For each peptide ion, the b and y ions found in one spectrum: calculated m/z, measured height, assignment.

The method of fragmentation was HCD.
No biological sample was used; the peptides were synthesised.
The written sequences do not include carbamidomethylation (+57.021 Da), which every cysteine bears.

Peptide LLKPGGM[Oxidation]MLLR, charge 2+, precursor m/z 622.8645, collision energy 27
175.119|5 (y1)
227.175|8 (b2)
355.270|3 (b3)
445.733|11 (y8^2+)
509.780|42 (y9^2+)
736.384|2 (y6)
793.406|4 (y7)
890.459|100 (y8)
1018.554|5 (y9)

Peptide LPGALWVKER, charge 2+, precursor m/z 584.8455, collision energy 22
175.119|5 (y1)
211.144|5 (b2)
268.166|2 (b3)
304.162|2 (y2)
339.203|9 (b4)
415.748|1 (y6^2+)
432.257|4 (y3)
451.266|1 (y7^2+)
452.287|9 (b5)
479.777|11 (y8^2+)
528.303|100 (y9^2+)
531.325|6 (y4)
638.366|3 (b6)
717.404|14 (y5)
737.434|2 (b7)
830.488|8 (y6)
865.529|1 (b8)
901.525|1 (y7)
958.547|13 (y8)
994.572|3 (b9)
1055.600|3 (y9)

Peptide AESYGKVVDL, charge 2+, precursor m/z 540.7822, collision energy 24
132.102|17 (y1)
201.087|79 (b2)
247.129|48 (y2)
288.119|17 (b3)
346.197|5 (y3)
368.187|1 (b7^2+)
397.226|1 (y7^2+)
417.721|1 (b8^2+)
440.742|11 (y8^2+)
445.266|2 (y4)
451.182|2 (b4)
475.235|9 (b9^2+)
505.264|2 (y9^2+)
508.204|1 (b5)
573.361|3 (y5)
630.382|38 (y6)
636.299|3 (b6)
735.367|13 (b7)
793.445|22 (y7)
834.436|34 (b8)
880.477|100 (y8)
949.463|23 (b9)
1009.520|1 (y9)

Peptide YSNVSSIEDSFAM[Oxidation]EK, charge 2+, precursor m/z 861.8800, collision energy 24
147.113|3 (y1)
251.103|7 (b2)
276.155|4 (y2)
365.146|39 (b3)
423.191|7 (y3)
464.214|34 (b4)
494.228|10 (y4)
551.246|11 (b5)
630.277|1 (y11^2+)
638.278|5 (b6)
641.296|6 (y5)
679.811|1 (y12^2+)
728.328|12 (y6)
736.832|4 (y13^2+)
751.362|5 (b7)
780.348|2 (y14^2+)
843.355|19 (y7)
880.405|3 (b8)
972.398|50 (y8)
995.432|2 (b9)
1082.464|1 (b10)
1085.482|22 (y9)
1172.514|39 (y10)
1259.546|100 (y11)
1300.569|1 (b12)
1358.614|10 (y12)
1447.605|1 (b13)
1472.657|3 (y13)
1559.689|1 (y14)